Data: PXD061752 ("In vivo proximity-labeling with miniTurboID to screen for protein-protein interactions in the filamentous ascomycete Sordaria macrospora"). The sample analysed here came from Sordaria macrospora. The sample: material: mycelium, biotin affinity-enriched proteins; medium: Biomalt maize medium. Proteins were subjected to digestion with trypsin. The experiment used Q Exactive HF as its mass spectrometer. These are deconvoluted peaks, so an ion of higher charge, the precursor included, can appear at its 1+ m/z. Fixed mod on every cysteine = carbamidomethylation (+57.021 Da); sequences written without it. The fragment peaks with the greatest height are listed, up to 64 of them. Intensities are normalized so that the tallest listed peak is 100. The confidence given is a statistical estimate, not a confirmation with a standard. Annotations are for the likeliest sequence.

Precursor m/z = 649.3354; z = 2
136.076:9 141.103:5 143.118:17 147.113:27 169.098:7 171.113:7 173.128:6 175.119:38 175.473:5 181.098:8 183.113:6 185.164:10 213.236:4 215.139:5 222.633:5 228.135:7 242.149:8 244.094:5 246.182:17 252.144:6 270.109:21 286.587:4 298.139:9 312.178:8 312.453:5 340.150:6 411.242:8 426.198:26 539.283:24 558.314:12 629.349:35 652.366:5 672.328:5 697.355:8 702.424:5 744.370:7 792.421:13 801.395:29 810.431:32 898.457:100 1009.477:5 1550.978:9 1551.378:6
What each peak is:
  175.12 y1 +R
  312.18 y2 +H
  411.24 y3 +V
  558.31 y4 +F
  629.35 y5 +A
  744.37 y6 +D
  801.40 y7 +G
  898.46 y8 +P
  1009.48 y9-NH3
  143.12 GL-CO internal
  171.11 GL internal
  242.15 LQ internal
  244.09 GDA internal
  270.11 PGD internal
Match: TGLQPGDAFVHR
Conf.: 99%
Competing matches: none
PTMs: none; Mass error: -1.0 ppm; Matched intensity: 51%; Bonds covered: 8 of 11; Source protein: Carbonic anhydrase (cas2, C1L336); Protein positions: 126-137; Neutral mass: 1296.656 Da; Specificity: one end was not made by the enzyme